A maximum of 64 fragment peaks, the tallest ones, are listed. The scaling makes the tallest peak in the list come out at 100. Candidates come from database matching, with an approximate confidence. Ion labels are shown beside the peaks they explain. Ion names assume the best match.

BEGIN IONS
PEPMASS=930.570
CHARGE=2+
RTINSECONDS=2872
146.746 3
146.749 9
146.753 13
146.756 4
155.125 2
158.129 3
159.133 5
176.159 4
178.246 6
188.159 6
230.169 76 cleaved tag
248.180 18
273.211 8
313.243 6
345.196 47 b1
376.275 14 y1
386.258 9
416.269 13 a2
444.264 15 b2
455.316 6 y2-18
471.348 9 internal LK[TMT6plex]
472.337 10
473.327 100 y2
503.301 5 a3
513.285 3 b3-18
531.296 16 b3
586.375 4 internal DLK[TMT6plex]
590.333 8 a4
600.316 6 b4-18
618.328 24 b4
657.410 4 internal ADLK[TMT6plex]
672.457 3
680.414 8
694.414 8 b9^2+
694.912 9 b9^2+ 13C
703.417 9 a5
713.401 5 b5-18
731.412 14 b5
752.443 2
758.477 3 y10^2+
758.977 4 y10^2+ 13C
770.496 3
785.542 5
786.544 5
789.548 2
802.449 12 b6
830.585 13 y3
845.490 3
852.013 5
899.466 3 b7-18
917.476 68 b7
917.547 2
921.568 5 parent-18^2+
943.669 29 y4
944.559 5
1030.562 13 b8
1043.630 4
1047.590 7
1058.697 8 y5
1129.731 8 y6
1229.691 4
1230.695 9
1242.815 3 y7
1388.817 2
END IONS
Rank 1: [TMT6plex]-N[Deamidated]VSSLADLK[TMT6plex]PK[TMT6plex], 99%
Modified residues: a TMT 6/10/11-plex tag on the N-terminus, deamidation on N1, a TMT 6/10/11-plex tag on K9 and a TMT 6/10/11-plex tag on K11; Elemental formula: C75[13C]12H149N16[15N]3O24; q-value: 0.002; Organism: Mus musculus

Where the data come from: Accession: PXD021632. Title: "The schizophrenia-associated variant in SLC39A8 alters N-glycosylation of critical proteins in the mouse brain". This sample is of Mus musculus origin. Conditions of this sample: material: cerebral cortex; time: adult; extract: N-glycopeptides (HILIC and multi-lectin enrichment, PNGase F deglycosylated); fraction: 13. The protease here was trypsin. MS2 spectra: HCD, acquired on Orbitrap Fusion Lumos.